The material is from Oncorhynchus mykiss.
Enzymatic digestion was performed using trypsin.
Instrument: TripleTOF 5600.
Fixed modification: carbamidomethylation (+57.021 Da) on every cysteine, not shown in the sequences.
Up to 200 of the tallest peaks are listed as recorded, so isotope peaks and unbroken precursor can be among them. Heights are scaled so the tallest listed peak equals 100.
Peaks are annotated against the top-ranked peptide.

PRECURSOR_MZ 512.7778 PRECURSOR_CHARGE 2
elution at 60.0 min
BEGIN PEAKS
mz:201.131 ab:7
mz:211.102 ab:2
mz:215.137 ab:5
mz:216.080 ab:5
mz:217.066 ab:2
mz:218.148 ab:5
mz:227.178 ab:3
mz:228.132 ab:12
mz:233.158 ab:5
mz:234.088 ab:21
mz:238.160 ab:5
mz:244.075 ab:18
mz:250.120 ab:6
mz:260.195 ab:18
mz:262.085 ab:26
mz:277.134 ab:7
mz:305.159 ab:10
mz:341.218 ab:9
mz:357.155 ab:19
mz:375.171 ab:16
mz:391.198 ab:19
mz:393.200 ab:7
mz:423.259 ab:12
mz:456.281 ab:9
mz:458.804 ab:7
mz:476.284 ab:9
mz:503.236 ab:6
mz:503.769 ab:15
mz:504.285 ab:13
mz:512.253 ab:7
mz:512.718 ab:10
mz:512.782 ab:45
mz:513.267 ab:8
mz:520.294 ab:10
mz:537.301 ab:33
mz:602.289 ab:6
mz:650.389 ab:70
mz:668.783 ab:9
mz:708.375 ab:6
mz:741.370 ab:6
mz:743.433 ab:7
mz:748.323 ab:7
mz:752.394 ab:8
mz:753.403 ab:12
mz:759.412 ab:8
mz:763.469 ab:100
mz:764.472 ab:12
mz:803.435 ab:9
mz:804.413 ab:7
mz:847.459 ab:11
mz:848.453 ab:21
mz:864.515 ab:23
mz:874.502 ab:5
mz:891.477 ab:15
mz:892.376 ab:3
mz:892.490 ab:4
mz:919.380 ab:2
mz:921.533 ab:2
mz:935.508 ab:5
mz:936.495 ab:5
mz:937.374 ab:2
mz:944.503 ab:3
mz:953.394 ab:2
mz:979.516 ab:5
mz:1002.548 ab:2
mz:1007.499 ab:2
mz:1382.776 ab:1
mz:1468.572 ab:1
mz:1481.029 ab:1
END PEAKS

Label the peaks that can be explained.
260.195 (y2 +LK), 423.259 (y3 +Y), 537.301 (y4 +N), 650.389 (y5 +L), 763.469 (y6 +I), 864.515 (y7 +T), 262.085 (b2 +CT), 375.171 (b3 +I), 602.289 (b5 +LN), 244.075 (b2-H2O), 357.155 (b3-H2O), 234.088 (a2), 503.769 (precursor-H2O²⁺), 215.137 (int TI), 228.132 (int LN), 341.218 (int ILN), 391.198 (int LNY), 764.472 (y6 isotope)

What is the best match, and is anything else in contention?
CTILNYLK, probability 99%

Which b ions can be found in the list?
b2, b3 and b5.

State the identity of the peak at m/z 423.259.
You are looking at y3 at m/z 423.259, which corresponds to the last 3 residues (YLK), charge 1+.

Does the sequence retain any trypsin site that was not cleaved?
Zero missed sites.